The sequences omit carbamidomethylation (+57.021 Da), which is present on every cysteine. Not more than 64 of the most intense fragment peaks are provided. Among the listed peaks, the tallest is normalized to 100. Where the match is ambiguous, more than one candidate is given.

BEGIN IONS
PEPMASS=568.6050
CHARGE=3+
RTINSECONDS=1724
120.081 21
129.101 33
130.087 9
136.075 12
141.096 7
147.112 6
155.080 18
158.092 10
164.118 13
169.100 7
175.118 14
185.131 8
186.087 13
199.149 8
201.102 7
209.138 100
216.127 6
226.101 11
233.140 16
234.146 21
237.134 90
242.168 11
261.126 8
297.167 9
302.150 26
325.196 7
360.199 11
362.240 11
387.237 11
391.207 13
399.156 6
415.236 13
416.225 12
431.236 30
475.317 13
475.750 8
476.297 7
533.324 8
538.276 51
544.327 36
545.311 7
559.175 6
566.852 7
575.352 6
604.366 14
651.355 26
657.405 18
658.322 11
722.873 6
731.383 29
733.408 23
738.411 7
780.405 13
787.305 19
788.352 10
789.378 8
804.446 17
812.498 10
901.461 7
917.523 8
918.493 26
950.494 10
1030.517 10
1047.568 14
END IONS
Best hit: THCCVEPYIIAANR - highly likely
Mods: only the fixed ones
Chemical formula: C72H114N22O22S2
Precursor mass error: +0.7 ppm
Matched intensity: 14%
Backbone bonds with an ion: 7 of 13
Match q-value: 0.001
Residues the ladder does not order: T1-C4, V5-E6, P7-Y8, A12-N13
Fragment assignments:
| m/z | ion |
|---|---|
| 175.118 | y(1) |
| 360.199 | y(3) |
| 431.236 | y(4) |
| 544.327 | y(5) |
| 657.405 | y(6) |
| 917.523 | y(8) |
| 559.175 | b(4) |
| 158.092 | y(1)-NH3 |
| 136.075 | immonium Y |

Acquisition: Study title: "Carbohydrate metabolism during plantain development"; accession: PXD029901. This sample is of Musa AAB Group origin. Sample details: material: fruit pulp; extract: phenol extraction, ammonium acetate precipitation, tryptic digest. Digested with trypsin. Instrument | Q Exactive.